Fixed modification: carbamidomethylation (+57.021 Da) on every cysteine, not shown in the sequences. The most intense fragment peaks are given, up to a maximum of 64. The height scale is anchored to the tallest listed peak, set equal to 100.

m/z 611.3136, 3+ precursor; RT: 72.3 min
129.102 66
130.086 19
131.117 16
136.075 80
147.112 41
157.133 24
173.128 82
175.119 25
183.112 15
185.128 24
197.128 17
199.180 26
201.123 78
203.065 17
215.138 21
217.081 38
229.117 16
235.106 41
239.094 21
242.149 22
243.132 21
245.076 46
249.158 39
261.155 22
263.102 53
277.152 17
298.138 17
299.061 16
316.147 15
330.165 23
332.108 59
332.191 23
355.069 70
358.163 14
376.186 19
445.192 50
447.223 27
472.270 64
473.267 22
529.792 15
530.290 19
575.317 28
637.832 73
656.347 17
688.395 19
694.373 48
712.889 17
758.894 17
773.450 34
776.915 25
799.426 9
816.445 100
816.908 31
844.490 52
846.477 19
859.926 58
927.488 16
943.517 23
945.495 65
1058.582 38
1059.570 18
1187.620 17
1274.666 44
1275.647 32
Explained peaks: y1 (147.112); y2 (261.155); y3 (332.191); y4 (447.223); y5 (575.317); y6 (688.395); y8 (816.445); y9 (945.495); y10 (1058.582); y10++ (529.792); y11 (1187.620); y12 (1274.666); y12++ (637.832); y13++ (694.373); y14++ (758.894); y16++ (859.926); b2 (201.123); b3 (316.147); b4 (445.192); y1-H2O (129.102); y1-NH3 (130.086); y8-NH3 (799.426); y9-H2O (927.488); b2-H2O (183.112); b3-H2O (298.138); a2 (173.128); internal-AI-CO (157.133); internal-AI (185.128); internal-SD (203.065); internal-EI-CO (215.138); internal-SE (217.081); internal-GAI (242.149); internal-EI (243.132); internal-DE (245.076); internal-EIS (330.165); internal-SDE (332.108); internal-DEI (358.163); y10++ isotope (530.290)
Interpretation: LSDEISELEGAIKDANK
Assignment confidence: 99%
Formula: C77H130N20O31; Monoisotopic mass: 1830.9211 Da; Error: -1.2 ppm; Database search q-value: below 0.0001; Neutral mass: 1830.919 Da; Order not shown by the fragments: G10-A11

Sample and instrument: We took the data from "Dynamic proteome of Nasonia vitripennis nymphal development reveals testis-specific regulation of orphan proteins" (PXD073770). Species of origin: Nasonia vitripennis. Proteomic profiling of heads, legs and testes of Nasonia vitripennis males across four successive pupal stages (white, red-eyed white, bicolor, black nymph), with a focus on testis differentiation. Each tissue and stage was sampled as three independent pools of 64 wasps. Protease for the digest: trypsin. The experiment used Q Exactive HF as its mass spectrometer.